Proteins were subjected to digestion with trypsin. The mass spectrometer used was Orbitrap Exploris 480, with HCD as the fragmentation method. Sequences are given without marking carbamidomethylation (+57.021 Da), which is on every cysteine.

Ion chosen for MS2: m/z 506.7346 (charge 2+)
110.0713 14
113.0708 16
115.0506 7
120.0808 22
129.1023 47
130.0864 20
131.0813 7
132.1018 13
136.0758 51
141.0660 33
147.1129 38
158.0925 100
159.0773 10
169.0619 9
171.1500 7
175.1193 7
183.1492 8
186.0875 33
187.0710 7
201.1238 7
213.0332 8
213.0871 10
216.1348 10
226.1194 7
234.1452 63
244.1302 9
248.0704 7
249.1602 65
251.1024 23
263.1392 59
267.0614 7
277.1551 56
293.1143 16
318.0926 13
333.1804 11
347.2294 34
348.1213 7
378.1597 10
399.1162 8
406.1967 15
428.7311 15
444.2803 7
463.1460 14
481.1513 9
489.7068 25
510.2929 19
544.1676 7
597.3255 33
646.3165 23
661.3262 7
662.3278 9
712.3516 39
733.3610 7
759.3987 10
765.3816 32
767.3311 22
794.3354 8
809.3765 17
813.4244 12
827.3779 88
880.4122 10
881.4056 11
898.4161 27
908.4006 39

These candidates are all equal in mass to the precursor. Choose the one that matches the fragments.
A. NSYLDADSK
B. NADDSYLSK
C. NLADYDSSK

B, sequence NADDSYLSK. The number of matched b and y ions is 4 for A, 9 for B and 3 for C.

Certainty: almost certain
Fragment ions:
* 158.0925 = a2
* 827.3779 = y7
* 249.1602 = YL-CO internal
* 234.1452 = y2
* 277.1551 = YL internal
* 136.0758 = Imm-Y
* 129.1023 = y1-H2O
* 712.3516 = y6
* 147.1129 = y1
* 347.2294 = y3
* 186.0875 = b2
* 597.3255 = y5
* 898.4161 = y8
* 251.1024 = SY internal
* 130.0864 = y1-NH3
* 510.2929 = y4
* 318.0926 = DDS internal
* 159.0773 = AD-CO internal
* 880.4122 = y8-H2O
* 216.1348 = y2-H2O
* 169.0619 = b2-NH3
* 399.1162 = b4-NH3
* 201.1238 = LS internal
* 187.0710 = AD internal